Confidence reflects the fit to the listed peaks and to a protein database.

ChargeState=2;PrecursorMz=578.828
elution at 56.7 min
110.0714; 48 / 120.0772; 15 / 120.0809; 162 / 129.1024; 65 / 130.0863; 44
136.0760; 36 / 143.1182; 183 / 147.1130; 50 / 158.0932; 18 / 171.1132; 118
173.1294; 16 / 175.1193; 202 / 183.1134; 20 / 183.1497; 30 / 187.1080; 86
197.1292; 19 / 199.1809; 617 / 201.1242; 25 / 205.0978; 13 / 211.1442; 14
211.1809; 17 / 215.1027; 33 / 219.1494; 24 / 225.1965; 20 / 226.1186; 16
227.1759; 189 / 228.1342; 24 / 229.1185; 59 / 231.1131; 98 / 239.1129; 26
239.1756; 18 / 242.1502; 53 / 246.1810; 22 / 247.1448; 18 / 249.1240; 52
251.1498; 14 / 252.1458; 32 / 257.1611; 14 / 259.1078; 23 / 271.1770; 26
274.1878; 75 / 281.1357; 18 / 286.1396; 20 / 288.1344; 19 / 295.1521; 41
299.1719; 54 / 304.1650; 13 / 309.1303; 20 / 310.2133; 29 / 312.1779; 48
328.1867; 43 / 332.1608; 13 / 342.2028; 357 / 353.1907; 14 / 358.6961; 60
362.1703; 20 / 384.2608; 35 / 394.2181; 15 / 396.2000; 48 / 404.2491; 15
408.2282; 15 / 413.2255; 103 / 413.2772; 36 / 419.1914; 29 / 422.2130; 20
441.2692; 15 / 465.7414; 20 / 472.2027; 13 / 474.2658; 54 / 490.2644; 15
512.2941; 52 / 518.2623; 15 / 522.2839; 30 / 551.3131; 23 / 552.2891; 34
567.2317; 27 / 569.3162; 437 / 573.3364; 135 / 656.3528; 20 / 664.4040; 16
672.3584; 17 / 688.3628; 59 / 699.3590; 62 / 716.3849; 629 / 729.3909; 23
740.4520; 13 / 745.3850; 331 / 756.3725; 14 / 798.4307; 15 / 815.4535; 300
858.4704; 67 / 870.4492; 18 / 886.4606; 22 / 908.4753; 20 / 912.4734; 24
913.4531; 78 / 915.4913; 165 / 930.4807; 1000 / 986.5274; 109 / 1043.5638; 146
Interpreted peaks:
| m/z | ion |
|---|---|
| 175.1193 | y_1 |
| 312.1779 | y_2 |
| 413.2255 | y_3 |
| 512.2941 | y_4 |
| 569.3162 | y_5 |
| 716.3849 | y_6 |
| 358.6961 | y_6²⁺ |
| 815.4535 | y_7 |
| 408.2282 | y_7²⁺ |
| 930.4807 | y_8 |
| 465.7414 | y_8²⁺ |
| 1043.5638 | y_9 |
| 522.2839 | y_9²⁺ |
| 227.1759 | b_2 |
| 342.2028 | b_3 |
| 441.2692 | b_4 |
| 158.0932 | y_1-NH3 |
| 295.1521 | y_2-NH3 |
| 396.2000 | y_3-NH3 |
| 552.2891 | y_5-NH3 |
| 699.3590 | y_6-NH3 |
| 798.4307 | y_7-NH3 |
| 912.4734 | y_8-H2O |
| 913.4531 | y_8-NH3 |
| 199.1809 | a_2 |
| 413.2772 | a_4 |
| 173.1294 | internal VT-CO |
| 183.1134 | internal VT-H2O |
| 187.1080 | internal DV-CO |
| 201.1242 | internal VT |
| 205.0978 | internal FG |
| 215.1027 | internal DV |
| 219.1494 | internal VF-CO |
| 229.1185 | internal ID |
| 239.1129 | internal TH |
| 247.1448 | internal VF |
| 304.1650 | internal VFG |
| 328.1867 | internal IDV |
| 362.1703 | internal DVF |
| 419.1914 | internal DVFG |
| 110.0714 | immonium H |
| 120.0809 | immonium F |
Match: IIDVFGVTHR
ID confidence: 99%
Other contenders: n/a
Modifications: none; Matched intensity: 67%; Stretches of unproven order: none

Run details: Sample source (organism): Homo sapiens. Recorded for this sample: clinical group: histologically normal; time: adult; material: adrenal gland; extract: SDS-PAGE gel protein fractionation; method: gel fractionation, LTQ Orbitrap Elite; fraction: 16. Fragmentation method: HCD.